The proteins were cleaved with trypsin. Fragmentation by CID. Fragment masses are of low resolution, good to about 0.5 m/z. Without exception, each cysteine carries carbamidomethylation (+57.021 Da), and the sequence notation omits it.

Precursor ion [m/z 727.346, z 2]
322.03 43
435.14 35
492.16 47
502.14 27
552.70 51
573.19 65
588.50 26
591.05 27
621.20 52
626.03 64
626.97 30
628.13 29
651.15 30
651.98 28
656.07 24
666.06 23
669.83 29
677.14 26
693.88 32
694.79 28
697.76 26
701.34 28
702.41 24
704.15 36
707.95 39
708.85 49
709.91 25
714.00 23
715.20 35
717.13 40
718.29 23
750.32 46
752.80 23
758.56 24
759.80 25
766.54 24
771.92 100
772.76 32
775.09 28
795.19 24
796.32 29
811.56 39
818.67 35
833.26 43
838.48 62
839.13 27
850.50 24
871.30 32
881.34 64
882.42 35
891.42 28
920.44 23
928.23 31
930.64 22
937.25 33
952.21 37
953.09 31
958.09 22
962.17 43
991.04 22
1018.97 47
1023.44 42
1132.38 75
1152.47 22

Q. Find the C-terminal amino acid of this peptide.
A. Arginine [R].

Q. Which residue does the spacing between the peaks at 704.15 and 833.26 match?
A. Gap 129.11: glutamate (E), residue mass 129.04.

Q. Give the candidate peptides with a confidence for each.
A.
#1 AMVEAAMEEGIFR (99%)

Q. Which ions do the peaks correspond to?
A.
322.03 y2
435.14 y3
492.16 y4
502.14 b5
573.19 b6
621.20 y5
704.15 b7
750.32 y6
833.26 b8
881.34 y7
882.42 y7 iso1
952.21 y8
1023.44 y9
1132.38 b11
1152.47 y10

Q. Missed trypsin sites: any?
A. Zero missed sites.

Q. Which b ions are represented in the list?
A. b5, b6, b7, b8 and b11.

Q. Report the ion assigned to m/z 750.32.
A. The peak at m/z 750.32 is y6: the last 6 residues (EEGIFR), charge 1+.